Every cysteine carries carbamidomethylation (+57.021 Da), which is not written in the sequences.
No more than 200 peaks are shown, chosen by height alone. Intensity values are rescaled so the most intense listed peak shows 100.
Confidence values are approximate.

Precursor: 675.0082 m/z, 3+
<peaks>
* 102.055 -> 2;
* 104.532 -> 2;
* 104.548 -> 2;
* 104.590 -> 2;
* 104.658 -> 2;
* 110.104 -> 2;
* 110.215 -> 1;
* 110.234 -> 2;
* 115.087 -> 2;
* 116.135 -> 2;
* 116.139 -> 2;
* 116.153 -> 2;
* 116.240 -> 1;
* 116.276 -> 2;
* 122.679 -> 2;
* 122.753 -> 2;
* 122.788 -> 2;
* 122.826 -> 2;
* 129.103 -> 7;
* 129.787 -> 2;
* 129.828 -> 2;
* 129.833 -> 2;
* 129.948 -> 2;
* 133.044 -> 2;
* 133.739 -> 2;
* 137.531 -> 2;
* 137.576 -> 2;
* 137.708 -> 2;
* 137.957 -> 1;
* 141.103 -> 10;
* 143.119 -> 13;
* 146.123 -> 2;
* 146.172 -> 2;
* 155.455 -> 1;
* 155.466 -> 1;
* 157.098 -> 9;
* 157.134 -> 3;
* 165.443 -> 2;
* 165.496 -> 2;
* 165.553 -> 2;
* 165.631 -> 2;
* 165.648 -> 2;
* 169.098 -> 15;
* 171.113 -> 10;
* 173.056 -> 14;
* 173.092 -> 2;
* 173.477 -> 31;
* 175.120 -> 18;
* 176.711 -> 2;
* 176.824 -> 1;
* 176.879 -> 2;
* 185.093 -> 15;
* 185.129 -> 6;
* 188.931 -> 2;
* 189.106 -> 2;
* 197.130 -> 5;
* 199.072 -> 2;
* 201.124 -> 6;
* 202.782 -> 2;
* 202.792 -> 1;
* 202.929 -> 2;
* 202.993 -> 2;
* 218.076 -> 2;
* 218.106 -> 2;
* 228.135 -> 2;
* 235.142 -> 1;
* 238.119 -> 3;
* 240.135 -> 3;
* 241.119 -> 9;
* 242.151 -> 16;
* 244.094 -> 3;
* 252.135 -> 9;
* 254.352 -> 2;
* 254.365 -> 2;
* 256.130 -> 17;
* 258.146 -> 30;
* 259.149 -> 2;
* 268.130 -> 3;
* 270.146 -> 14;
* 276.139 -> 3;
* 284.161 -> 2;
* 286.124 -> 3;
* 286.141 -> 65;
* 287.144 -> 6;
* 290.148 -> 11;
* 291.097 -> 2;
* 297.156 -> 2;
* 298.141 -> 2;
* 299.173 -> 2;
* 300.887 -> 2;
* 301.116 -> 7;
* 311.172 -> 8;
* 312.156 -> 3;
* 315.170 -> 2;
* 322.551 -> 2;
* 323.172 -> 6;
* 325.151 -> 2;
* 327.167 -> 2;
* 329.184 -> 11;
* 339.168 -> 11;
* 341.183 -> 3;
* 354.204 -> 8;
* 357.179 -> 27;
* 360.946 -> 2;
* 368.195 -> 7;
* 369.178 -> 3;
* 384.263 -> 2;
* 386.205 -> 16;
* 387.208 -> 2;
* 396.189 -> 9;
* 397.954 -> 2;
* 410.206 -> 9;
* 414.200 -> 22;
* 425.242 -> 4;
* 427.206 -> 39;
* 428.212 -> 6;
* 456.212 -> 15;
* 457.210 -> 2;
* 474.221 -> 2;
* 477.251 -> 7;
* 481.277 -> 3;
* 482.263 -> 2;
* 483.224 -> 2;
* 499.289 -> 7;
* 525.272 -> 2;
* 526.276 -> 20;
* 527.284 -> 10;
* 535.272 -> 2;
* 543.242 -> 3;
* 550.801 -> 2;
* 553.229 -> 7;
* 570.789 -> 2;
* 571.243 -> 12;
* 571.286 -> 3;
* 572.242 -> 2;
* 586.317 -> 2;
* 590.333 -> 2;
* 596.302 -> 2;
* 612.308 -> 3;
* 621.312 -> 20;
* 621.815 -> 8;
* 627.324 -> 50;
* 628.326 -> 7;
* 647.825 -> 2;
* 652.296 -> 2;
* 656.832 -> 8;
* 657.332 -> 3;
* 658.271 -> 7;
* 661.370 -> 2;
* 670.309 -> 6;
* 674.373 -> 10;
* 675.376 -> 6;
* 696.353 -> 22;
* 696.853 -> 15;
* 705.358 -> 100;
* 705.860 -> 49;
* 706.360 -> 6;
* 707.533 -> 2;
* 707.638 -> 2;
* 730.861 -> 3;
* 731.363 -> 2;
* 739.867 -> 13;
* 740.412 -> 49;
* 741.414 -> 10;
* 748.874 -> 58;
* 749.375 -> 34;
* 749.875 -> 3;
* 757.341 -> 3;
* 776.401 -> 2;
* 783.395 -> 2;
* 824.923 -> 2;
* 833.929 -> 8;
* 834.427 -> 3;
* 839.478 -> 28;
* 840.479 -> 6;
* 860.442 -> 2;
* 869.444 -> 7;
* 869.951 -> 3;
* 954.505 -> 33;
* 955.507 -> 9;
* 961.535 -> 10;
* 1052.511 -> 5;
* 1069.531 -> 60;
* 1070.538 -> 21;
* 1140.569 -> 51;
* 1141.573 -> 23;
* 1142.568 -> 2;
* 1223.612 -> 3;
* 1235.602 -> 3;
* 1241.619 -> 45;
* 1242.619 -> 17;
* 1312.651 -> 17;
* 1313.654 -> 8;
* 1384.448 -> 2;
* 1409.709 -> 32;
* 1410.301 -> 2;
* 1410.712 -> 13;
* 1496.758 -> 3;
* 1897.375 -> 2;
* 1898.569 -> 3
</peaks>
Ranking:
1. DGLAGISPATADDVLTVHDR (prob. 99%)
Molecular formula: C85H139N25O32 | Mass error: +0.5 ppm | Bonds covered: 18 of 19 | Protein match: Cytochrome c family protein (DVU_2483, Q728W9) | Residues: 216-235 | Taxon: Nitratidesulfovibrio vulgaris | Measured neutral mass: 2022.003 Da
Identified fragments:
141.103	int. PA-28
143.119	int. GL-28
157.098	int. SP-28
157.134	int. LA-28
169.098	int. PA
171.113	int. GL
173.056	b2
173.092	int. AT
175.120	y1
185.093	int. SP
185.129	int. LA
201.124	int. IS
238.119	int. SPA-18
242.151	int. GLA
252.135	int. PAT-18
256.130	int. SPA
258.146	a3
259.149	a3 M+1
268.130	b3-18
270.146	int. PAT
286.141	b3
287.144	b3 M+1
290.148	y2
299.173	int. GLAG
329.184	a4
339.168	b4-18
341.183	int. PATA
357.179	b4
386.205	a5
387.208	a5 M+1
396.189	b5-18
414.200	b5
427.206	y3
428.212	y3 M+1
456.212	int. PATAD
526.276	y4
527.284	y4 M+1
535.272	y9^2+
570.789	y10^2+
596.302	b7-18
612.308	y11-18^2+
621.312	y11^2+
621.815	y11^2+ M+1
627.324	y5
628.326	y5 M+1
647.825	y12-18^2+
656.832	y12^2+
657.332	y12^2+ M+1
696.353	y13-18^2+
696.853	y13-18^2+ M+1
705.358	y13^2+
705.860	y13^2+ M+1
706.360	y13^2+ M+2
739.867	y14-18^2+
740.412	y6
741.414	y6 M+1
748.874	y14^2+
749.375	y14^2+ M+1
749.875	y14^2+ M+2
824.923	y16-18^2+
833.929	y16^2+
834.427	y16^2+ M+1
839.478	y7
840.479	y7 M+1
860.442	y17-18^2+
869.444	y17^2+
869.951	y17^2+ M+1
1052.511	y9-17
1069.531	b12
1070.538	b12 M+1
1140.569	y10
1141.573	y10 M+1
1142.568	y10 M+2
1223.612	y11-18
1241.619	y11
1242.619	y11 M+1
1312.651	y12
1313.654	y12 M+1
1409.709	y13
1410.712	y13 M+1

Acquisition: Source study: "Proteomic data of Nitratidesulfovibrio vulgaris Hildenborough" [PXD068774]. The sample was prepared from Nitratidesulfovibrio vulgaris str. Hildenborough. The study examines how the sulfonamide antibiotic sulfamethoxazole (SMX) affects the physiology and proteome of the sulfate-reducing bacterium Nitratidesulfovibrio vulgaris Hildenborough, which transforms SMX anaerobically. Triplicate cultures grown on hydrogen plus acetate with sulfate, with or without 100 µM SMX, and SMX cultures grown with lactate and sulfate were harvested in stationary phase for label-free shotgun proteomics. Conditions of this sample: strain: Hildenborough DSM 644; material: whole cell pellet; treatment: no sulfamethoxazole; dose: 0 µM; medium: hydrogen, acetate, sulfate; time: day 31, late stationary phase; extract: tryptic digest of crude extract. enzyme=trypsin. For these measurements the instrument was Orbitrap Fusion and fragmentation was done by HCD.